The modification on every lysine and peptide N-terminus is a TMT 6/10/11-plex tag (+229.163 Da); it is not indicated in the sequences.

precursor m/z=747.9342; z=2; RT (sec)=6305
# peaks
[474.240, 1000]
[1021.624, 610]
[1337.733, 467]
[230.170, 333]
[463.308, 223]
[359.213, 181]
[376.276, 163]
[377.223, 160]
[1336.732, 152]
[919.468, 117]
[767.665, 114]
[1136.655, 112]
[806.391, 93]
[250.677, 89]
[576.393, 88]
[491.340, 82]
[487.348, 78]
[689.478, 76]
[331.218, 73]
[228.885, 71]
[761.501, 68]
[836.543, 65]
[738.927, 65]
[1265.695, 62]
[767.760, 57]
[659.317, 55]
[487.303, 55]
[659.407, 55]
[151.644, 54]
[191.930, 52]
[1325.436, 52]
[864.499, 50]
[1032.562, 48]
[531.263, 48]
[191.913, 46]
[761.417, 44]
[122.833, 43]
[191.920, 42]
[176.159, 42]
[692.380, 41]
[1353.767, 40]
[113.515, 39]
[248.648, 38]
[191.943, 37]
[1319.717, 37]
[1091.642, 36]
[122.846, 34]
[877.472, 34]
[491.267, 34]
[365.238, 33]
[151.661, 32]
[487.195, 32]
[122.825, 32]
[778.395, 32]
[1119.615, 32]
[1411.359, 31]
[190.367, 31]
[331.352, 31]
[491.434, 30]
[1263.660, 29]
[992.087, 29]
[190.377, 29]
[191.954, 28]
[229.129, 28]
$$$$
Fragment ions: y1 +K 376.276 | y2 +S 463.308 | y3 +L 576.393 | y4 +L 689.478 | y5 +F 836.543 | y7 +GQ 1021.624 | y8 +N(deam) 1136.655 | b1 +E 359.213 | b2 +N(deam) 474.240 | b3 +G 531.263 | b4 +Q 659.317 | b5 +F 806.391 | b6 +L 919.468 | b7 +L 1032.562 | y8-NH3 1119.615 | a1 331.218 | a5 778.395 | parent-H2O²⁺ 738.927 | cleaved tag 230.170
Putative IDs:
1. EN(deam)GQFLLSK (very high, 99%)
Elemental formula: C62[13C]8H113N13[15N]2O20; Mass error: +2.9 ppm; Bonds covered: 8 of 8; Observed mass: 1493.854 Da; Order not fixed by the main ion series: none

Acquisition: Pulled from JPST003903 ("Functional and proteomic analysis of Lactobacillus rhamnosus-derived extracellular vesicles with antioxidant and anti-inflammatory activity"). organism=Lacticaseibacillus rhamnosus. Sample conditions: strain: BS-Pro-8 (KCTC 15876BP); material: bacterial vesicles (extracellular vesicles and cell-derived vesicles, pooled); method: TMT 6-plex, nano-LC C18, Orbitrap Exploris 480; tmt channels: extracellular vesicles and cell-derived vesicles. The digestion used trypsin. Method used for fragmentation: HCD.